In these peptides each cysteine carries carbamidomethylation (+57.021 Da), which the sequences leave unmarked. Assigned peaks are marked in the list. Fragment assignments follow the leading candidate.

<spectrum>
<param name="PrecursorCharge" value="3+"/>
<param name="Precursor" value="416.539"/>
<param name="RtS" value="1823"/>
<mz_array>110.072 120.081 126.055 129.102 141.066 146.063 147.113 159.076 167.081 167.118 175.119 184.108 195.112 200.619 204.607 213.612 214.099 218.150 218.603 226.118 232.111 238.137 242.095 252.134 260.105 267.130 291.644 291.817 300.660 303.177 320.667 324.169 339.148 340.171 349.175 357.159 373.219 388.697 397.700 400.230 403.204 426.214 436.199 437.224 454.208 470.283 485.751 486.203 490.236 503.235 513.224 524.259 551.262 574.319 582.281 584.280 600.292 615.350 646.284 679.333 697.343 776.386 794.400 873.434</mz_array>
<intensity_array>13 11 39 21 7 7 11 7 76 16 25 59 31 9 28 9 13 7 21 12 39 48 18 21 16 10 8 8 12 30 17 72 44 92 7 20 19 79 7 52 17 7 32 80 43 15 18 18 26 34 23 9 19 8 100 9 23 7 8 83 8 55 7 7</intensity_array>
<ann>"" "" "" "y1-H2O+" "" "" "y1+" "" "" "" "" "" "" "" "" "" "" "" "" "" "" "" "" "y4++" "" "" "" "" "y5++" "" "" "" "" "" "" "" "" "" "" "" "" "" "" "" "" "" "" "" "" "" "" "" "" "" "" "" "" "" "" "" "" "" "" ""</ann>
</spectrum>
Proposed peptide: [Acetyl]-GPCPPPPPMQK - 50%

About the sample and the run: Species sampled: Homo sapiens. MS2 fragmentation method: HCD.